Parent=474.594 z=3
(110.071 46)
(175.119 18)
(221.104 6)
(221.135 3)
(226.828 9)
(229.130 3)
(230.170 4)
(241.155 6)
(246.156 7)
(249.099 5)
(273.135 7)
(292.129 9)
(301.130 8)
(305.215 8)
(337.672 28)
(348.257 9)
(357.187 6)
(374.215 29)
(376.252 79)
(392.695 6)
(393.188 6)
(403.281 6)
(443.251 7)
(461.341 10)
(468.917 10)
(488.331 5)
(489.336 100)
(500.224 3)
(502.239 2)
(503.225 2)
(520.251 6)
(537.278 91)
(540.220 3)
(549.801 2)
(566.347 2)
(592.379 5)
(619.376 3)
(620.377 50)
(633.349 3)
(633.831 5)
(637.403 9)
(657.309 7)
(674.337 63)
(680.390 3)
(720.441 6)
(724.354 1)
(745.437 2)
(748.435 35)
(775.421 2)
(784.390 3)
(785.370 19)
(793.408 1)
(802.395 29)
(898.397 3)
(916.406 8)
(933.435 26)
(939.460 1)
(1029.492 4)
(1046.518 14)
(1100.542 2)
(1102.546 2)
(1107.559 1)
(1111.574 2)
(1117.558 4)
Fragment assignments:
y1	175.119
y2	246.156
y3	374.215
y4	537.278
y5	674.337
y5²⁺	337.672
y6	802.395
y7	933.435
y8	1046.518
b1	376.252
b2	489.336
b3	620.377
b4	748.435
b5²⁺	443.251
y2-NH3	229.130
y3-NH3	357.187
y4-NH3	520.251
y5-NH3	657.309
y6-NH3	785.370
y6-NH3²⁺	393.188
y7-NH3	916.406
y8-NH3	1029.492
a1	348.257
a2	461.341
a3	592.379
a4	720.441
p-NH3³⁺	468.917
HY-CO internal	273.135
YQ internal	292.129
HY internal	301.130
HYQA internal	500.224
imm. H	110.071
intact tag	305.215
Rank 1: [+304.2071]-AIMQHYQAR
Probability correct: 0.99
Modified residues: a TMTpro tag on the N-terminus
Calculated mass: 1420.7570 Da
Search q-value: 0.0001
Observed mass: 1420.760 Da

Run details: The protease used was trypsin. Note that the instrument was Orbitrap Fusion Lumos.